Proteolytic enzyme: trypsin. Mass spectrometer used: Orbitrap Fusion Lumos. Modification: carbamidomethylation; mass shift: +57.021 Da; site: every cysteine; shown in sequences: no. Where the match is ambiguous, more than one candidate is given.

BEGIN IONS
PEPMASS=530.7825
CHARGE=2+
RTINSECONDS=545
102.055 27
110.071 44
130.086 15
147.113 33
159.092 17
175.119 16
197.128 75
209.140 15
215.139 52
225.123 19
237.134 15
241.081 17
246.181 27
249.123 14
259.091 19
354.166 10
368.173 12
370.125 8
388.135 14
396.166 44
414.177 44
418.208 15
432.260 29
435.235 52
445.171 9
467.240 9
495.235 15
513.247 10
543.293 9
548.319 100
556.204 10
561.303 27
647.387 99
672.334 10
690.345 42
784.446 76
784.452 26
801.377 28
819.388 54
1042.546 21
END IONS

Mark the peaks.
- y1, 175.119
- y3, 435.235
- y4, 548.319
- y5, 647.387
- y6, 784.446
- b3, 414.177
- b4, 513.247
- y3-NH3, 418.208
- b3-H2O, 396.166
- b4-H2O, 495.235
- a1, 102.055
- a2, 249.123
- internal HV-CO, 209.140
- internal HV, 237.134
- imm H, 110.071

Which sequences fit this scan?
EFHVLPYR
Est. probability: 99%

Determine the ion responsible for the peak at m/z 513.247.
The peak at m/z 513.247 is b4: the first 4 residues (EFHV), charge 1+.

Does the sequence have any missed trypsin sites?
No, none.

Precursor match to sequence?
That is an error of +0.3 ppm, since the calculated m/z is 530.7824.